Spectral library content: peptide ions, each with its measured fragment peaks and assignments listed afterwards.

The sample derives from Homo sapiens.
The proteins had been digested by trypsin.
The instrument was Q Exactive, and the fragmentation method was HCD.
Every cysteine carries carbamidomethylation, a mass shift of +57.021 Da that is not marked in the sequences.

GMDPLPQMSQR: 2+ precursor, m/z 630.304
101.072 = 133 <imm Q>
110.073 = 703
113.072 = 142
120.082 = 109
129.104 = 191
136.078 = 158
138.067 = 94
147.113 = 132
161.076 = 145 <a2>
171.115 = 117
175.121 = 187 <y1>
178.135 = 71
183.151 = 233
189.071 = 139 <b2>
199.111 = 90
211.147 = 114
213.089 = 78
223.158 = 917
244.169 = 278
251.153 = 512
288.206 = 594
297.158 = 106
304.100 = 105 <b3>
373.688 = 340 <y6(2+)>
401.152 = 104 <b4>
478.759 = 70 <y8(2+)>
621.815 = 94
734.375 = 92
746.370 = 967 <y6>
749.435 = 131
808.421 = 157
845.433 = 67
862.510 = 159
923.467 = 82
956.507 = 326 <y8>
973.451 = 118
990.559 = 71
1010.491 = 1000
1061.588 = 78
1123.579 = 280
Estimated probability: 98%

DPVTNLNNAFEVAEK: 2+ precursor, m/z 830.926
120.082 = 245 <imm F>
129.104 = 355 <y1-H2O>
147.115 = 494 <y1>
169.136 = 229
185.095 = 442 <a2>
213.090 = 914 <b2>
246.131 = 259
262.144 = 441
294.147 = 217 <b3-H2O>
300.159 = 325 <internal EVA>
312.159 = 689 <b3>
347.196 = 535 <y3>
375.232 = 255
395.200 = 301 <b4-H2O>
411.186 = 627
413.209 = 352 <b4>
446.267 = 323 <y4>
509.244 = 259 <b5-H2O>
527.258 = 225 <b5>
575.311 = 226 <y5>
640.341 = 221 <b6>
694.854 = 514
722.384 = 306 <y6>
793.409 = 228
802.403 = 216
822.404 = 216 <parent-NH3(2+)>
907.470 = 379 <y8>
908.460 = 218
973.524 = 261
1021.507 = 915 <y9>
1033.522 = 225
1034.520 = 395
1120.604 = 453
1134.582 = 718 <y10>
1135.568 = 328
1174.522 = 388
1248.649 = 747 <y11>
1251.639 = 454
1287.609 = 279
1349.685 = 1000 <y12>
Estimated probability: 99%

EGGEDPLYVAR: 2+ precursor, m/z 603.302
84.045 = 97 <imm E-H2O>
84.082 = 173
86.097 = 1000 <imm L/I>
87.056 = 78
101.072 = 70
102.056 = 133 <a1>
110.073 = 129
120.082 = 113
129.104 = 253
130.087 = 87
136.077 = 102 <imm Y>
147.115 = 176
157.063 = 102
175.074 = 76
175.121 = 116 <y1>
187.074 = 92 <b2>
189.088 = 105
199.072 = 77
215.142 = 106
217.084 = 189
243.137 = 138
244.168 = 71
298.143 = 71
303.221 = 85
312.159 = 185
330.172 = 76
345.228 = 73 <y3>
459.214 = 131
508.298 = 92 <y4>
519.294 = 126
629.352 = 87
632.382 = 179
633.383 = 219
718.436 = 299 <y6>
745.470 = 122
746.467 = 235
747.421 = 91
833.453 = 86 <y7>
874.510 = 136
875.515 = 315
Estimated probability: 99%

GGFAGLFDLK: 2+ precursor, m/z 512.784
72.081 = 68
76.930 = 21
84.046 = 17
84.082 = 27 <imm K-NH3>
86.098 = 221 <imm L/I>
86.109 = 18
87.056 = 29 <a2>
110.073 = 19
120.054 = 17
120.082 = 1000 <imm F>
129.103 = 53 <y1-H2O>
130.088 = 27 <y1-NH3>
136.077 = 35
143.121 = 19 <internal GL-CO>
147.115 = 73 <y1>
171.115 = 27 <internal GL>
177.106 = 27 <internal GF-CO>
191.119 = 62 <internal FA-CO>
197.131 = 22
205.100 = 27 <internal GF>
217.098 = 23
219.116 = 40 <internal FA>
234.127 = 21 <a3>
260.200 = 162 <y2>
262.122 = 245 <b3>
263.115 = 24
300.938 = 24
305.165 = 43 <a4>
333.156 = 19 <b4>
375.229 = 59 <y3>
376.197 = 33
399.229 = 18
433.219 = 56
475.266 = 20 <y9-H2O(2+)>
486.248 = 20
504.259 = 35
522.298 = 81 <y4>
635.383 = 32 <y5>
692.404 = 303 <y6>
763.442 = 223 <y7>
Estimated probability: 99%

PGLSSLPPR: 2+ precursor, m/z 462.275
70.066 = 564 <imm P>
72.082 = 377
73.048 = 51
74.061 = 70
84.045 = 74
84.082 = 154
86.097 = 1000 <imm L/I>
88.041 = 60
101.072 = 65
102.056 = 107
104.054 = 57
110.073 = 138
120.082 = 261
129.104 = 248
130.089 = 69
136.077 = 112
143.120 = 61
147.114 = 148
155.083 = 177 <b2>
157.100 = 145
171.115 = 52
175.121 = 130 <y1>
185.092 = 80
201.125 = 193
229.121 = 99
243.140 = 52
268.170 = 63 <b3>
341.021 = 170
359.033 = 350
359.202 = 85
360.212 = 66
369.230 = 92 <y3>
429.095 = 187
569.335 = 60 <y5>
656.377 = 135 <y6>
694.337 = 74
739.455 = 125
769.469 = 48 <y7>
809.387 = 48
826.473 = 74 <y8>
Estimated probability: 99%

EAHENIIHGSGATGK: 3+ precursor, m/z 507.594
110.072 = 1000 <imm H>
129.104 = 552 <y1-H2O>
130.087 = 231 <y1-NH3>
136.077 = 136
147.114 = 232 <y1>
159.115 = 116
173.093 = 122 <a2>
175.122 = 125
187.109 = 92 <y2-NH3>
204.137 = 195 <y2>
262.143 = 108
305.187 = 99 <y3>
320.141 = 113 <b3-H2O>
338.150 = 78 <b3>
357.682 = 461 <y8(2+)>
406.210 = 147
420.002 = 94
420.992 = 199
440.898 = 321 <y13(3+)>
494.243 = 128 <internal HENI>
501.587 = 537 <parent-H2O(3+)>
559.275 = 75 <y7-H2O>
563.229 = 143 <b5-H2O>
564.268 = 97 <b11-H2O(2+)>
564.774 = 99 <b11-NH3(2+)>
577.298 = 599 <y7>
581.242 = 120 <b5>
592.304 = 74 <y12(2+)>
599.784 = 96 <b12-H2O(2+)>
607.313 = 89
648.320 = 76
660.845 = 79 <y13(2+)>
676.307 = 182 <b6-H2O>
694.318 = 231 <b6>
696.352 = 69 <y14(2+)>
701.357 = 156
714.361 = 363 <y8>
789.398 = 88 <b7-H2O>
807.402 = 87 <b7>
829.415 = 109
Estimated probability: 99%